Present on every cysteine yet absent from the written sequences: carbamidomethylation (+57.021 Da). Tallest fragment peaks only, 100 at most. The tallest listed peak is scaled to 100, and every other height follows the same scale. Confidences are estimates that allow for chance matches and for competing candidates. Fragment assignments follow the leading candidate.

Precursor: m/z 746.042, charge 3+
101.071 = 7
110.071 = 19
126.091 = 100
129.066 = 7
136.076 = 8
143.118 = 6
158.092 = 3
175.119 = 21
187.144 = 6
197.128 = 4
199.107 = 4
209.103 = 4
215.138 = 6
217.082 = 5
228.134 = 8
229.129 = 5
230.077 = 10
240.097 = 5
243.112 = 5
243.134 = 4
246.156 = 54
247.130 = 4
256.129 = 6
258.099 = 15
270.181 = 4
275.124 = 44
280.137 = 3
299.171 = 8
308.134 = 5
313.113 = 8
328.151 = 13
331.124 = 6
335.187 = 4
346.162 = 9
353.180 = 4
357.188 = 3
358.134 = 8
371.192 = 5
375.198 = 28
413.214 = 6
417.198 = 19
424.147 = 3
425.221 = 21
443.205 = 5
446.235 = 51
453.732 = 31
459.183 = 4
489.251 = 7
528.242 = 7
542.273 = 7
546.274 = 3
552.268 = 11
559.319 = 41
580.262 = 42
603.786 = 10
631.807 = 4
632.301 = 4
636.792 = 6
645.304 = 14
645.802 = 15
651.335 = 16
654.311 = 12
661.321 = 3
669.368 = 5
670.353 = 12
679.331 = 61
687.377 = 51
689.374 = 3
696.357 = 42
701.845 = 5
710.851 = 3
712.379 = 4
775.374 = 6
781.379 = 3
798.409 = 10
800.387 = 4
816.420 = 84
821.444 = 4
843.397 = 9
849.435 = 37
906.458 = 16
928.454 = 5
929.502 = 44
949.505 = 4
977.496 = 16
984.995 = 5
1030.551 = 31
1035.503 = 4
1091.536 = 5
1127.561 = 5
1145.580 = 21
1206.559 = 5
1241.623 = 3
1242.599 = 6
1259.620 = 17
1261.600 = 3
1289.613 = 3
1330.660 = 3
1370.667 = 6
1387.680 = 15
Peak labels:
101.071,immonium Q
110.071,immonium H
126.091,immonium K(ac)-NH3
129.066,int. GA
136.076,immonium Y
143.118,immonium K(ac)
158.092,y1-NH3+
175.119,y1+
187.144,int. TL-CO
197.128,int. TL-H2O
209.103,b4++
215.138,int. TL
217.082,int. DT
228.134,int. K[+42.0106]G
229.129,y2-NH3+
230.077,int. ND
243.134,int. LE
246.156,y2+
247.130,a2+
270.181,int. VK[+42.0106]
275.124,b2+
299.171,int. K[+42.0106]GA
313.113,int. NDT-H2O
328.151,b3-H2O+
331.124,int. NDT
335.187,y6-H2O++
346.162,b3+
353.180,int. LEQ-H2O
357.188,y3-H2O+
358.134,int. GAND
371.192,int. LEQ
375.198,y3+
413.214,int. K[+42.0106]GAN
417.198,b4+
425.221,b7++
443.205,int. HAAY
446.235,y4+
453.732,b8++
489.251,b9++
546.274,b10++
552.268,a5+
559.319,y5+
580.262,b5+
603.786,b11++
645.304,b12-H2O++
645.802,b12-NH3++
651.335,a6+
654.311,b12++
661.321,b6-H2O+
669.368,y6-H2O+
670.353,y6-NH3+
679.331,b6+
687.377,y6+
701.845,b13-H2O++
710.851,b13++
775.374,b14++
798.409,y7-H2O+
816.420,y7+
821.444,a7+
849.435,b7+
906.458,b8+
929.502,y8+
949.505,a9+
977.496,b9+
1030.551,y9+
1091.536,b10+
1127.561,y10-H2O+
1145.580,y10+
1206.559,b11+
1242.599,y11-NH3+
1259.620,y11+
1330.660,y12+
1387.680,y13+
Plausible peptides:
1) HHAAYVK[+42.0106]GANDTLEQLAEAR [99%]
PTMs: acetylation on K7; Explained intensity: 87%; Backbone bonds with an ion: 18 of 19; Stretches of unproven order: none

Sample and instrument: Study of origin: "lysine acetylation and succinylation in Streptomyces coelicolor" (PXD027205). Taxon: Streptomyces coelicolor. Sample details: strain: M145; material: mycelium cells; medium: TSB with 50 mM glucose; time: log phase, 2 days. Enzyme used for proteolysis: trypsin. MS instrument: Q Exactive HF-X | fragmentation: HCD.